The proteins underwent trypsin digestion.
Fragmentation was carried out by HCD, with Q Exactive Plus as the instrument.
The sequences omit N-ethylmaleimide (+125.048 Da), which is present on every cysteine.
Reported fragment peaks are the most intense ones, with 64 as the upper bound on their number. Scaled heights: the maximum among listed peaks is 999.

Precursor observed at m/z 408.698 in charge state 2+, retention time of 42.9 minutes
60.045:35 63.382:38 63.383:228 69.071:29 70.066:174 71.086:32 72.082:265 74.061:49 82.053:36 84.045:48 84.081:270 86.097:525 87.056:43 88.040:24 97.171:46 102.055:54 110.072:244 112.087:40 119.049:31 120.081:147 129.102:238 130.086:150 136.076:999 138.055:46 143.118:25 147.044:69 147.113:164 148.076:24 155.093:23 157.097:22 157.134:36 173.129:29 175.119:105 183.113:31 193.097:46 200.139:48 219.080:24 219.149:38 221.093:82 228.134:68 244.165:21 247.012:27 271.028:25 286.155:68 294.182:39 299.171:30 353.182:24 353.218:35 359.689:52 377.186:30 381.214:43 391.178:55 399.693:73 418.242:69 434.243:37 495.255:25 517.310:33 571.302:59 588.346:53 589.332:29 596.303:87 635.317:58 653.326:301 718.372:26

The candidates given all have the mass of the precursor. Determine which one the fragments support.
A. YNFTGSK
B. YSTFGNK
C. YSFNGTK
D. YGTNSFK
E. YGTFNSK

YGTNSFK, option D. A count of matched b and y ions gives 2 for A, 2 for B, 2 for C, 7 for D and 5 for E.

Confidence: very high
Ions assigned:
mz,ion
60.045,immonium S
74.061,immonium T
84.081,immonium K-NH3
87.056,immonium N
120.081,immonium F
129.102,y1-H2O+
130.086,y1-NH3+
136.076,immonium Y
147.113,y1+
193.097,a2+
221.093,b2+
294.182,y2+
381.214,y3+
399.693,precursor-H2O++
495.255,y4+
596.303,y5+
635.317,y6-H2O+
653.326,y6+
Another precursor seems to contribute: LNAVVSGR (2+), giving y1+ 175.119, b2+ 228.134, b3+ 299.171, y4+ 418.242, y5+ 517.310, y6+ 588.346